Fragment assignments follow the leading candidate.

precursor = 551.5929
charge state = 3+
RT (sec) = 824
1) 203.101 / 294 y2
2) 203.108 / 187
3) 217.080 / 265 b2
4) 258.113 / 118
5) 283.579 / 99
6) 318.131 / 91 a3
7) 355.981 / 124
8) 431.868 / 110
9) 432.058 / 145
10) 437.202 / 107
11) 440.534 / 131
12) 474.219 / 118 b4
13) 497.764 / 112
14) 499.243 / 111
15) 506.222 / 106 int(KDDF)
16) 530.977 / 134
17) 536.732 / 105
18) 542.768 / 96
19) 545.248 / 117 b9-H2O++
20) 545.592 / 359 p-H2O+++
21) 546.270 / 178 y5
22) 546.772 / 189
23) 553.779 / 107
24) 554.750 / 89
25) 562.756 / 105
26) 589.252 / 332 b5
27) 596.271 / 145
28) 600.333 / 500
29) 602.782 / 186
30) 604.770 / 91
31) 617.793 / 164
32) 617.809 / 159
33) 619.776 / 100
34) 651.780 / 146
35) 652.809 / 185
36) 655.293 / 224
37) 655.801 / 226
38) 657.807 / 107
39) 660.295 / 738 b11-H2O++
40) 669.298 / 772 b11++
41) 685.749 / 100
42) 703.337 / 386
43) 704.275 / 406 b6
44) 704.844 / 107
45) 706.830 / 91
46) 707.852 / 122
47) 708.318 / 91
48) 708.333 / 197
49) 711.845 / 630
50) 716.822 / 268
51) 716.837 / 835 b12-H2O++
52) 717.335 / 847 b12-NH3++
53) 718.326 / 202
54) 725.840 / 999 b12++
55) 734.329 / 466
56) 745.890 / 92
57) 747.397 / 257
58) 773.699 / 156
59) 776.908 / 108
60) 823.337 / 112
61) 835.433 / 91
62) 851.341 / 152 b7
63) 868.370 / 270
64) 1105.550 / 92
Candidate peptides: {"SEEKDDFKQETLPS": "confident"}
Formula: C70H109N17O29
Monoisotopic mass: 1651.7577 Da
Bond coverage: 8 of 13
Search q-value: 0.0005
Protein: Osteopontin (Spp1, P10923)
Measured neutral mass: 1651.757 Da
Order taken from the database: S1-E2, E3-K4, K8-Q9, E10-T11, P13-S14

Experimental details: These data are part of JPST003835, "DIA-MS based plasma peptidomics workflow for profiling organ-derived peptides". Organism: Mus musculus. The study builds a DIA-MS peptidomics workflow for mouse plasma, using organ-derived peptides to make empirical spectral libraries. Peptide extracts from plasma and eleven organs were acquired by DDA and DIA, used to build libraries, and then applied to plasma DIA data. Conditions of this sample: material: plasma; extract: endogenous peptide extract. These are peptides measured without any protease digest. Which instrument? timsTOF HT.